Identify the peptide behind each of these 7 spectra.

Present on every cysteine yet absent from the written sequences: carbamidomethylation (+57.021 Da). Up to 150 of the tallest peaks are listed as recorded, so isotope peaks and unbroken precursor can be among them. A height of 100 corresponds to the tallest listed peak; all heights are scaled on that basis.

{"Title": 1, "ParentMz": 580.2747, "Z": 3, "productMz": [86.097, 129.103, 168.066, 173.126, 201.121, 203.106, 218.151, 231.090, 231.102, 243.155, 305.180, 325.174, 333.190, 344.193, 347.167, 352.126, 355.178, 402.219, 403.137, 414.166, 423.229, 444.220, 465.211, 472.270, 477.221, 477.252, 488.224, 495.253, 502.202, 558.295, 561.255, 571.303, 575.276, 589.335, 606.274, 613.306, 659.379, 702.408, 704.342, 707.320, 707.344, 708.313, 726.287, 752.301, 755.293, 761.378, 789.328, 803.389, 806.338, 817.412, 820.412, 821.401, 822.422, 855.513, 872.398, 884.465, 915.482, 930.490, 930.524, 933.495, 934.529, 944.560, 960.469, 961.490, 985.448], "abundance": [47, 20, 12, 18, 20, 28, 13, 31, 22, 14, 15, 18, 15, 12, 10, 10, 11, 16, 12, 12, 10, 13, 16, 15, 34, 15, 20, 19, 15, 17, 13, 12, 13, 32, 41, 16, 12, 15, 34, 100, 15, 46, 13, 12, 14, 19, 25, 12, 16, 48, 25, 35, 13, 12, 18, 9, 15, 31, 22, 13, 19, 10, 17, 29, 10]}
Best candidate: NSTECTLILTEGDSAK
Posterior probability: 0.90
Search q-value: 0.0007
Order not fixed by the main ion series: N1-L7, G12-D13, A15-K16
Fragment ions: {"86.097": "imm(L/I)", "129.103": "y1-H2O", "201.121": "y2-NH3", "218.151": "y2", "305.180": "y3", "414.166": "b4-H2O", "477.221": "y5", "606.274": "y6", "707.320": "y7", "803.389": "y8-NH3", "806.338": "b7", "820.412": "y8", "915.482": "y9-H2O", "933.495": "y9"}

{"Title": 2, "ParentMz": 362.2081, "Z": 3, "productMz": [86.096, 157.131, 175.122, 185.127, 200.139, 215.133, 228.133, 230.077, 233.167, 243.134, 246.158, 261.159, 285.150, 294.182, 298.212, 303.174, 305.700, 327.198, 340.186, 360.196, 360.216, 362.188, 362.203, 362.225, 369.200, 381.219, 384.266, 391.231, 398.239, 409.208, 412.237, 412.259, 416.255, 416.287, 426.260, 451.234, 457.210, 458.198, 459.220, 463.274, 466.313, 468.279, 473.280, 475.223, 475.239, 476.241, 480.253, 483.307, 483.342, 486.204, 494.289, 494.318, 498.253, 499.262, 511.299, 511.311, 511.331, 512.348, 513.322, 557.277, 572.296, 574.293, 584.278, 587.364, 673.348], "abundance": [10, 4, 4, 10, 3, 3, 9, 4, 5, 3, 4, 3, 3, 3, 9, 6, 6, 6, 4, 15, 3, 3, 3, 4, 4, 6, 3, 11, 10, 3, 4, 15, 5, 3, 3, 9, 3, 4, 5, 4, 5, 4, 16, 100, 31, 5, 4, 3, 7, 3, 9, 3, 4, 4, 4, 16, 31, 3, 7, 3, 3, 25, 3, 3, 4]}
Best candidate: ALLNVVDNAR
Posterior probability: 0.99
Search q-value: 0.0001
Order not fixed by the main ion series: A1-L2
Fragment ions: {"86.096": "imm(L/I)", "157.131": "a2", "175.122": "y1", "185.127": "b2", "200.139": "internal LN-CO", "228.133": "internal LN", "230.077": "internal DN", "246.158": "y2", "298.212": "b3", "360.196": "y3", "412.259": "b4", "457.210": "y4-H2O", "458.198": "y4-NH3", "475.223": "y4", "494.289": "b5-NH3", "511.331": "b5", "557.277": "y5-NH3", "574.293": "y5"}

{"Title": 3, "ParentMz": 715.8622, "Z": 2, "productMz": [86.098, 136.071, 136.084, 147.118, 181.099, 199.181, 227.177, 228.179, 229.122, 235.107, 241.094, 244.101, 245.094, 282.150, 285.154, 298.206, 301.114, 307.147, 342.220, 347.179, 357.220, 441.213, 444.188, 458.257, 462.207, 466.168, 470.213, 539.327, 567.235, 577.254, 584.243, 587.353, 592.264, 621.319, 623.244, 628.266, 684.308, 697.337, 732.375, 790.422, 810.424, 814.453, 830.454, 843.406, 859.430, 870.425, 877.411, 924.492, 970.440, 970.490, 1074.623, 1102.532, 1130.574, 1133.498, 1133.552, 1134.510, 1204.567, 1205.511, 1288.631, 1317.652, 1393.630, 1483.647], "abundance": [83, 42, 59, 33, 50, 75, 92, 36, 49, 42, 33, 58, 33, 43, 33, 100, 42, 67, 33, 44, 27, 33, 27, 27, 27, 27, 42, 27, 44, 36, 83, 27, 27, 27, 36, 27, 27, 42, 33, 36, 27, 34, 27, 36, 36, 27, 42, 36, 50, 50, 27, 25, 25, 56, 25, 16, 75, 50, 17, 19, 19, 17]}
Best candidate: LLAYCLLNYCK
Posterior probability: 0.99
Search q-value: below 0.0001
Order not fixed by the main ion series: C10-K11
Fragment ions: {"86.098": "imm(L/I)", "199.181": "a2", "227.177": "b2", "228.179": "b2 isotope", "307.147": "y2", "470.213": "y3", "567.235": "y4-NH3", "584.243": "y4", "621.319": "b5", "697.337": "y5", "810.424": "y6", "970.440": "y7", "1133.498": "y8", "1134.510": "y8 isotope", "1204.567": "y9", "1317.652": "y10"}

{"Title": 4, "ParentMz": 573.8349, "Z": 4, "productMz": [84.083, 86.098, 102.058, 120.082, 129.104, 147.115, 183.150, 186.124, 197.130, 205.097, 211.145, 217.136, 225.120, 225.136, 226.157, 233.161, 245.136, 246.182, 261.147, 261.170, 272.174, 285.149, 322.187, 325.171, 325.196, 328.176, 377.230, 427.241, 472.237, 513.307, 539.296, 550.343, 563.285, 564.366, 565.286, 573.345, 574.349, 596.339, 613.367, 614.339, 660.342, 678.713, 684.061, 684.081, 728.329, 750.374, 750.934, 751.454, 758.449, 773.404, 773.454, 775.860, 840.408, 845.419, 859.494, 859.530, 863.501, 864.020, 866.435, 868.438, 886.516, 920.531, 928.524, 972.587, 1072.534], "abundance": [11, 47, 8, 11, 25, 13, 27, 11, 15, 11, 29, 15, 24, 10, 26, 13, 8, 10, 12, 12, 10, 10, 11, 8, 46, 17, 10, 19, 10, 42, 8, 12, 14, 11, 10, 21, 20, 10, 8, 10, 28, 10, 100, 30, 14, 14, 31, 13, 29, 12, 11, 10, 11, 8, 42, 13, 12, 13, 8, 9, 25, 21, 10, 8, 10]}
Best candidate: [Acetyl]-SLPLNPKPFLNGLTGKPVMVK
Posterior probability: 0.90
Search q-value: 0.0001
Order not fixed by the main ion series: S1-L2, P3-L4, P6-K7, P8-G12, G15-M19
Fragment ions: {"86.098": "imm(L/I)", "120.082": "imm(F)", "147.115": "y1", "225.120": "b2-H2O", "246.182": "y2", "684.061": "y19^3+", "750.934": "y14^2+", "758.449": "y7", "859.494": "y8", "863.501": "y16^2+", "920.531": "y17^2+", "972.587": "y9"}

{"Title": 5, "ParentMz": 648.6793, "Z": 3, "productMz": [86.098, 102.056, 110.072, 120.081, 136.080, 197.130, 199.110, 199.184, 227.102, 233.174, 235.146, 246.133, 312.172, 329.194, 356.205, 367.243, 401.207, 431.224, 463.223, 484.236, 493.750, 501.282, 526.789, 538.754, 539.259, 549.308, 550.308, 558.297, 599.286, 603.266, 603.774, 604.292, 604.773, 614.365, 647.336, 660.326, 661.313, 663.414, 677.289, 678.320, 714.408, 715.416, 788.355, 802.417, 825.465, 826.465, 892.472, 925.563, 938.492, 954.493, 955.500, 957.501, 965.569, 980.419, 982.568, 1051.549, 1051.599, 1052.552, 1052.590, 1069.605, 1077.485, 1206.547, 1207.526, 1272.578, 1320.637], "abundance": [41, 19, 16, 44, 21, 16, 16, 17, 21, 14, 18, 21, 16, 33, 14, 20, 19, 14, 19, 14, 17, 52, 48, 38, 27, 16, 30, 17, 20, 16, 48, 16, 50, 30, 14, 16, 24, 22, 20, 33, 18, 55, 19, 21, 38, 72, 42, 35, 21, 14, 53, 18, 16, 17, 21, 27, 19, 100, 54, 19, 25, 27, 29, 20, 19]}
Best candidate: FEDVWVVSGPLTLPQTR
Posterior probability: 0.90
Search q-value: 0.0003
Order not fixed by the main ion series: F1-W5, P10-L11, P14-R17
Fragment ions: {"86.098": "imm(L/I)", "102.056": "imm(E)", "120.081": "imm(F)", "501.282": "y4", "526.789": "y10-NH3^2+", "614.365": "y5", "677.289": "b5", "715.416": "y6", "825.465": "y15-H2O^2+", "925.563": "y8", "982.568": "y9", "1051.599": "y10-H2O", "1052.590": "y10-NH3", "1069.605": "y10"}

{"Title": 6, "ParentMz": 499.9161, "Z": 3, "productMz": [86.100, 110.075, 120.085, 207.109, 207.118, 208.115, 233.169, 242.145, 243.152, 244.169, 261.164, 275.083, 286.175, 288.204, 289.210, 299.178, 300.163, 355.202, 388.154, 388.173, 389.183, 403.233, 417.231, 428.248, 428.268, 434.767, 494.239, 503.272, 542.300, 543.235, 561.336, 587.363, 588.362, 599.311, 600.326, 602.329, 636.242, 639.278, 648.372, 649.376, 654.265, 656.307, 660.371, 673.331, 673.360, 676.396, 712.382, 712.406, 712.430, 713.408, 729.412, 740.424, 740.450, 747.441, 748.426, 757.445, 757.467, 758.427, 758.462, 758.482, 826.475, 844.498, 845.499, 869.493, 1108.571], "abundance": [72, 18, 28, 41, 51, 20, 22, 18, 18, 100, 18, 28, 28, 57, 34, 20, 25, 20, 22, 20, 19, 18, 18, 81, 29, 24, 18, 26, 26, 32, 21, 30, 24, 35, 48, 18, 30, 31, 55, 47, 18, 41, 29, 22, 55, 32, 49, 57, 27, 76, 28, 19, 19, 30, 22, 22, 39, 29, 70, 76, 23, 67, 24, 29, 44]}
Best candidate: SFTASCPVSAFVPK
Posterior probability: 0.90
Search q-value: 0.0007
Order not fixed by the main ion series: S1-C6, A10-V12, P13-K14
Fragment ions: {"207.109": "a2", "244.169": "y2", "389.183": "b4-H2O", "494.239": "p-NH3^3+", "561.336": "y5", "636.242": "b6-H2O", "648.372": "y6", "649.376": "y6 isotope", "654.265": "b6", "747.441": "y7", "826.475": "y8-H2O", "844.498": "y8", "845.499": "y8 isotope"}

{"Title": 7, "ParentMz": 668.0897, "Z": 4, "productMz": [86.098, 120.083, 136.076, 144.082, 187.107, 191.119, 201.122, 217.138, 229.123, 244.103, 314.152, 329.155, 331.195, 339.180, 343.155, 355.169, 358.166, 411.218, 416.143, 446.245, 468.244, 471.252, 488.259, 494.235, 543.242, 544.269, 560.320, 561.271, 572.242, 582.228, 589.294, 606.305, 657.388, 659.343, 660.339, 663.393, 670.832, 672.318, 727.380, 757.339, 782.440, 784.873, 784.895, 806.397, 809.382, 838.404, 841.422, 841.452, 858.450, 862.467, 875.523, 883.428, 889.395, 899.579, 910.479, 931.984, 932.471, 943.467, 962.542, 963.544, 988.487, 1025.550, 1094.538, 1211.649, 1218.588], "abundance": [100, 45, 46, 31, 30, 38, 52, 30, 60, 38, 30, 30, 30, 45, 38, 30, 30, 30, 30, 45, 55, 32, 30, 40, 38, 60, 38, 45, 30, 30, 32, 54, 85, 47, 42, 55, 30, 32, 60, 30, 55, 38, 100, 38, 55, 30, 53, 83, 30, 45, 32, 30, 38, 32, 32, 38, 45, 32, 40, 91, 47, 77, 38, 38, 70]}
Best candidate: FAVQDVNDVLDLEWDQHLEQKK
Posterior probability: 0.90
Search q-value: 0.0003
Order not fixed by the main ion series: F1-Q4, V6-D8, D15-Q16, H17-K22
Fragment ions: {"86.098": "imm(L/I)", "120.083": "imm(F)", "191.119": "a2", "358.166": "internal DLE", "446.245": "b4", "561.271": "b5", "606.305": "y9^2+", "670.832": "y10^2+", "727.380": "y11^2+", "757.339": "b7-NH3", "782.440": "y6", "784.895": "y12^2+", "841.422": "y13^2+", "889.395": "b8", "988.487": "b9", "1025.550": "y8", "1211.649": "y9"}

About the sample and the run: Sample organism: Homo sapiens. Deep single-shot proteome profiling of a human induced pluripotent stem cell line using a two-meter monolithic silica C18 capillary column without prefractionation. There are no experimental groups; runs appear to be repeated analyses of three samples. The protease here was trypsin. The mass spectrometer was TripleTOF 5600.